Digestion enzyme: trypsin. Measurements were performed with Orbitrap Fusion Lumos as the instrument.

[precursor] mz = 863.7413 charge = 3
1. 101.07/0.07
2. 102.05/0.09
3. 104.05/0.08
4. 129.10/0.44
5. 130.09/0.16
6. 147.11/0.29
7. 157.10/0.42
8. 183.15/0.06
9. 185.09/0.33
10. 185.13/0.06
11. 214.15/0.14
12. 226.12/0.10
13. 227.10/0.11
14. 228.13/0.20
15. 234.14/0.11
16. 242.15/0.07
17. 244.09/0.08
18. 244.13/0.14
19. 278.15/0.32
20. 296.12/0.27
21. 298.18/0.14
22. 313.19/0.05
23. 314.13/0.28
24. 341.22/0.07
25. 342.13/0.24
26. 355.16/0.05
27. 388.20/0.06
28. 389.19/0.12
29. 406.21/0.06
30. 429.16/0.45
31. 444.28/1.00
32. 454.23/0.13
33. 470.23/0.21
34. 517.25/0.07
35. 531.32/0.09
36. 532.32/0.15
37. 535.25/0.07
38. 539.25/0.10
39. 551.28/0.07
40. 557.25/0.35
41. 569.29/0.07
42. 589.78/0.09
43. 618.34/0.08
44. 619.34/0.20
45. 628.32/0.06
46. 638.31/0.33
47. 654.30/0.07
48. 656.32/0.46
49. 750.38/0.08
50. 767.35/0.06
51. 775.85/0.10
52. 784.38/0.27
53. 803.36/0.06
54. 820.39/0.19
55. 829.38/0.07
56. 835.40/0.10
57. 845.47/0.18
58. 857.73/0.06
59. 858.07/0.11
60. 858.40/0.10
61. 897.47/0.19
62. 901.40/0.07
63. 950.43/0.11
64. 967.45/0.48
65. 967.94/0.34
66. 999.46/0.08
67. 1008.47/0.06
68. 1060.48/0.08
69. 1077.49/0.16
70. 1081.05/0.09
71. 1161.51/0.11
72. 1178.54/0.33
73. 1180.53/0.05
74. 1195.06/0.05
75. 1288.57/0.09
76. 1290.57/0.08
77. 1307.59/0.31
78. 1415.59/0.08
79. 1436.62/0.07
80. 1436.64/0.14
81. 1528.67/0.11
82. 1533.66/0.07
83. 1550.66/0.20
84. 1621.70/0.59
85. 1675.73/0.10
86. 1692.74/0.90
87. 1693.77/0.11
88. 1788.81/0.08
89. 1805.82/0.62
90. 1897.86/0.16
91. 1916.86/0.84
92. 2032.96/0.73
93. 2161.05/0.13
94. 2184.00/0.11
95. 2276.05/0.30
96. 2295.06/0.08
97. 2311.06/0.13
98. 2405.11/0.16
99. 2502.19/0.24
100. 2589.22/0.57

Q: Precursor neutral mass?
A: 2588.202 Da. Working: subtract the proton mass 1.00728 from the m/z, then multiply by 3.

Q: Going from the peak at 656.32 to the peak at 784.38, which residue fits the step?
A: Between the peaks lies a gap of 128.06, matching glutamine (Q), for which the residue mass is 128.06.

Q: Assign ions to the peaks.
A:
| m/z | ion |
|---|---|
| 101.07 | imm Q |
| 102.05 | imm E |
| 104.05 | imm M |
| 129.10 | y1-H2O |
| 130.09 | y1-NH3 |
| 147.11 | y1 |
| 157.10 | a2 |
| 185.09 | b2 |
| 185.13 | internal-IA |
| 214.15 | internal-QI-CO |
| 227.10 | internal-PE |
| 228.13 | internal-VQ |
| 242.15 | internal-QI |
| 244.09 | internal-NE |
| 244.13 | internal-DK |
| 278.15 | y2 |
| 296.12 | b3-H2O |
| 313.19 | internal-QIA |
| 314.13 | b3 |
| 341.22 | internal-VQI |
| 342.13 | internal-PED |
| 388.20 | y3-H2O |
| 389.19 | y3-NH3 |
| 406.21 | y3 |
| 429.16 | b4 |
| 517.25 | y4-H2O |
| 535.25 | y4 |
| 539.25 | y8++ |
| 557.25 | b5 |
| 569.29 | internal-PEDKV |
| 589.78 | y9++ |
| 638.31 | b6-H2O |
| 654.30 | y10++ |
| 656.32 | b6 |
| 767.35 | b7-NH3 |
| 775.85 | y12++ |
| 784.38 | b7 |
| 803.36 | y6-NH3 |
| 820.39 | y6 |
| 857.73 | precursor-H2O+++ |
| 858.07 | precursor-NH3+++ |
| 897.47 | b8 |
| 967.45 | y16++ |
| 1008.47 | y17-NH3++ |
| 1060.48 | y8-NH3 |
| 1077.49 | y8 |
| 1161.51 | y9-NH3 |
| 1178.54 | y9 |
| 1290.57 | y10-NH3 |
| 1307.59 | y10 |
| 1436.64 | y11 |
| 1533.66 | y12-NH3 |
| 1550.66 | y12 |
| 1621.70 | y13 |
| 1675.73 | y14-NH3 |
| 1692.74 | y14 |
| 1788.81 | y15-NH3 |
| 1805.82 | y15 |
| 1916.86 | y16-NH3 |
| 2032.96 | y17 |
| 2161.05 | y18 |
| 2184.00 | b19 |
| 2276.05 | y19 |
| 2295.06 | b20-NH3 |
| 2405.11 | y20 |
| 2502.19 | y21 |
| 2589.22 | precursor |

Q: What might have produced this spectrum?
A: SPEDKVQIAANEETQEREEQMK
Probability: 99%
Could also be: -

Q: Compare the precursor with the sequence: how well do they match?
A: The m/z should be 863.7414 in theory, so the error is -0.1 ppm.

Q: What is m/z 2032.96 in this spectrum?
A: The peak at m/z 2032.96 belongs to y17, i.e. the last 17 residues (VQIAANEETQEREEQMK), charge 1+.

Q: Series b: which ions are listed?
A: b2, b3, b4, b5, b6, b7, b8 and b19.

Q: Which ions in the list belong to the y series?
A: y1, y2, y3, y4, y6, y8, y9, y10, y11, y12, y13, y14, y15, y16, y17, y18, y19, y20 and y21.